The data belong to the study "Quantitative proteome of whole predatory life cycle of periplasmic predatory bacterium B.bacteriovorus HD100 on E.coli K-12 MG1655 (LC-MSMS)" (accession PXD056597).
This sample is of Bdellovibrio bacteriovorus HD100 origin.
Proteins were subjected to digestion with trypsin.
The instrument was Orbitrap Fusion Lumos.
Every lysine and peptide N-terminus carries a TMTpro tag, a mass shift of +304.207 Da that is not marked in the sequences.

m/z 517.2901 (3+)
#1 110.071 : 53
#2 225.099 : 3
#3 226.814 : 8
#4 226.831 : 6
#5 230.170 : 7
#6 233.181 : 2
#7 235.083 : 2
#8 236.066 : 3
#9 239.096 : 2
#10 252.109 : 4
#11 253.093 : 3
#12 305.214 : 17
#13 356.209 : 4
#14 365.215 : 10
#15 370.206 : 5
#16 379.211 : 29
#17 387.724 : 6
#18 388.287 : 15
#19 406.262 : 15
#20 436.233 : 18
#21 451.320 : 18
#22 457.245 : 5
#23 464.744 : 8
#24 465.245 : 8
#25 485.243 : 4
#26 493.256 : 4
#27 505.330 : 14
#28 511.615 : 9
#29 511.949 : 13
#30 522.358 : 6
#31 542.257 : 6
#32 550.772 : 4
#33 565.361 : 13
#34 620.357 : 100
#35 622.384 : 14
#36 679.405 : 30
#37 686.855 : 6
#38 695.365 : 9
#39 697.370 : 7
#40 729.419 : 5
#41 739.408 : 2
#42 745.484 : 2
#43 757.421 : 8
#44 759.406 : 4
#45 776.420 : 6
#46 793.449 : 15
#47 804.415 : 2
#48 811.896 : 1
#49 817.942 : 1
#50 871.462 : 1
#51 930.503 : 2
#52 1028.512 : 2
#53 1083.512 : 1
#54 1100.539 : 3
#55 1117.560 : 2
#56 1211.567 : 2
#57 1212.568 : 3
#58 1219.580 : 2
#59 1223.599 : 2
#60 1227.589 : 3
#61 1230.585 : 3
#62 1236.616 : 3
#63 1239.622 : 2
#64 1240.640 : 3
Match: TVDHNGGNK
Confidence: very strong
Other possibilities: none in contention
Mods: only the fixed ones
Chemical formula: C53[13C]14H110N16[15N]4O21
Theoretical neutral mass: 1548.8505 Da
Precursor mass error: -1.3 ppm
Bond coverage: 8 of 8
Organism: Bdellovibrio bacteriovorus
Interpreted peaks: 110.07 imm H; 225.10 internal DH-CO; 252.11 internal HN; 253.09 internal DH; 305.21 tag ion; 370.21 b4-H2O^2; 379.21 b4^2; 406.26 b1; 436.23 b5^2; 451.32 y1; 457.25 y6-NH3^2; 464.74 b6^2; 465.25 b6^2 iso1; 493.26 b7^2; 505.33 b2; 511.62 parent-NH3^3; 511.95 parent-NH3^3 iso1; 565.36 y2; 620.36 b3; 622.38 y3; 679.41 y4; 729.42 a4; 739.41 b4-H2O; 757.42 b4; 776.42 y5-NH3; 793.45 y5; 871.46 b5; 930.50 y6; 1028.51 y7-NH3